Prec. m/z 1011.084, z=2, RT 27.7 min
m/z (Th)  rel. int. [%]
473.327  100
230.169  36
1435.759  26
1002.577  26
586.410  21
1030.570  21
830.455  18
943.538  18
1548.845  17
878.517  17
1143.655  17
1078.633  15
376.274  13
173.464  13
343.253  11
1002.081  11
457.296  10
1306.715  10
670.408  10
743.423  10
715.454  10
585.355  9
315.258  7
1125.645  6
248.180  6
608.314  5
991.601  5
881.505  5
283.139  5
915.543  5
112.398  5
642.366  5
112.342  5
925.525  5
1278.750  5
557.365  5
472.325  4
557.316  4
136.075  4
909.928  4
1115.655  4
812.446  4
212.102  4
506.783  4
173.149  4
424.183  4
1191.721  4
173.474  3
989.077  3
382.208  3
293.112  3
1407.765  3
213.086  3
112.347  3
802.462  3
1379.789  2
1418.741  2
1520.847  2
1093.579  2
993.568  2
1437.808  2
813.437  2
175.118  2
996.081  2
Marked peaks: 376.274 -> y1 +K[TMT6plex], 473.327 -> y2 +P, 586.410 -> y3 +L, 715.454 -> y4 +E, 878.517 -> y5 +Y, 991.601 -> y6 +I, 1078.633 -> y7 +S, 1191.721 -> y8 +I, 1278.750 -> y9 +S, 1379.789 -> y10 +T, 343.253 -> b1 +[TMT6plex]-L, 457.296 -> b2 +N, 585.355 -> b3 +Q, 743.423 -> b5 +GT, 830.455 -> b6 +S, 943.538 -> b7 +I, 1030.570 -> b8 +S, 1143.655 -> b9 +I, 1306.715 -> b10 +Y, 1435.759 -> b11 +E, 1548.845 -> b12 +L, 812.446 -> b6-H2O, 925.525 -> b7-H2O, 1125.645 -> b9-H2O, 1418.741 -> b11-NH3, 315.258 -> a1, 557.365 -> a3, 802.462 -> a6, 915.543 -> a7, 1115.655 -> a9, 1407.765 -> a11, 1520.847 -> a12, 1002.081 -> parent-H2O 2+, 1002.577 -> parent-NH3 2+, 293.112 -> internal YE, 136.075 -> immonium Y, 230.169 -> intact tag
Match: [TMT6plex]-LNQGTSISIYELPK[TMT6plex] [99%]
Calculated monoisotopic mass: 2020.1610 Da
Intensity explained: 81%
Backbone bonds with an ion: 13 of 13
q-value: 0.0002
Source protein: Eukaryotic translation initiation factor 3 subunit B (PRT1, G0RXS6)
Position in protein: 329-342
Observed mass: 2020.153 Da

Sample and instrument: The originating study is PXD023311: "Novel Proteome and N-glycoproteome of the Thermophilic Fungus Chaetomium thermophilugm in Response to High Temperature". Sample source (organism): Thermochaetoides thermophila. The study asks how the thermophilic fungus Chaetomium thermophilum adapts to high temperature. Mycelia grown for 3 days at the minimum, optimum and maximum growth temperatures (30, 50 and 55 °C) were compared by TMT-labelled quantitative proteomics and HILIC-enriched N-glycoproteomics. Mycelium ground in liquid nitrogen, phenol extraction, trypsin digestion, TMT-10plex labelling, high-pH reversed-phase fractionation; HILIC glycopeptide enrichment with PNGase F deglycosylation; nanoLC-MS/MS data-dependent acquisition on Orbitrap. The proteins were cleaved with trypsin. Spectra were acquired by HCD fragmentation; the instrument was Q Exactive Plus.